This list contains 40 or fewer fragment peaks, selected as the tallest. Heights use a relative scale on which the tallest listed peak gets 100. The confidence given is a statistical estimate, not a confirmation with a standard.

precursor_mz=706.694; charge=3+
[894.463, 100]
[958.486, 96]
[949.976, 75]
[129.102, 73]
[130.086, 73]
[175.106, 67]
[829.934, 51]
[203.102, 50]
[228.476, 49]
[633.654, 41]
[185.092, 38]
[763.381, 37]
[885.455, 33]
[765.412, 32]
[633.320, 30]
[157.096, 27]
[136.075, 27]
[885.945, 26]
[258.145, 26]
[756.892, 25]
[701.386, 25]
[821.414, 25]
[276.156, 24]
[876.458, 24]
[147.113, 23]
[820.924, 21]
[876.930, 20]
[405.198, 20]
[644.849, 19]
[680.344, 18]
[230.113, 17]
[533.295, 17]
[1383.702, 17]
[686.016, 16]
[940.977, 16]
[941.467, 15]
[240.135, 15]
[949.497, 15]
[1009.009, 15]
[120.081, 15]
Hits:
- TTQEEQLRQQITEKEEK (prob. 99%)
PTMs: none | Calculated monoisotopic mass: 2117.0600 Da | Explained intensity: 77% | Protein: Nucleoprotein TPR (TPR, P12270) | Protein's organism: Homo sapiens | Observed mass: 2117.060 Da | Residues whose order the peaks leave open: R8-Q10, T12-E13
Fragment matches: 129.102: y1-H2O, 130.086: y1-NH3, 147.113: y1, 175.106: a2, 185.092: b2-H2O, 203.102: b2, 230.113: int(TQ), 258.145: y2-H2O, 276.156: y2, 405.198: y3, 533.295: y4, 644.849: y10++, 701.386: y11++, 756.892: y12-NH3++, 763.381: y6, 765.412: y12++, 820.924: y13-H2O++, 821.414: y13-NH3++, 829.934: y13++, 876.458: y7, 885.455: y14-H2O++, 885.945: y14-NH3++, 894.463: y14++, 949.497: y15-H2O++, 949.976: y15-NH3++, 958.486: y15++, 1009.009: y16++

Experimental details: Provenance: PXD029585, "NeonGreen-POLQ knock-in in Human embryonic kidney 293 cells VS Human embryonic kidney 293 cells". Derived from Homo sapiens. Sample conditions: strain: HEK-293T; material: nuclear extract; extract: mNeonGreen-Trap immunoprecipitation. The digestion used trypsin. The measurements used Orbitrap Exploris 480 as the mass spectrometer and HCD for fragmentation.